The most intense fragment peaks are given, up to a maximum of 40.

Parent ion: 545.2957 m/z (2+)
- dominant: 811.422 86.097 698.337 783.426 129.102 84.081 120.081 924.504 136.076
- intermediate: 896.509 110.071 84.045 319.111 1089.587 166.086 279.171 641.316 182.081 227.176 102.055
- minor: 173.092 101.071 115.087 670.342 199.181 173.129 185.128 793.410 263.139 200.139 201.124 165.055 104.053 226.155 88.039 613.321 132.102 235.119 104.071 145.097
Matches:
1. FAREHGLIF (98%)
PTMs: none
Chemical formula: C52H76N14O12
Calculated monoisotopic mass: 1088.5767 Da
Share of listed intensity explained: 73%
Annotation: 166.09 = y1 +F | 279.17 = y2 +I | 641.32 = b5 | 698.34 = b6 +G | 811.42 = b7 +L | 924.50 = b8 +I | 793.41 = b7-H2O | 613.32 = a5 | 670.34 = a6 | 783.43 = a7 | 896.51 = a8 | 1089.59 = parent | 199.18 = LI-CO internal | 227.18 = LI internal | 84.05 = immonium E-H2O | 86.10 = immonium L/I | 102.06 = immonium E | 110.07 = immonium H | 120.08 = immonium F

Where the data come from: Species listed for the study: Homo sapiens and Human immunodeficiency virus 1. Undigested sample; no protease applied. Instrument used: Q Exactive HF.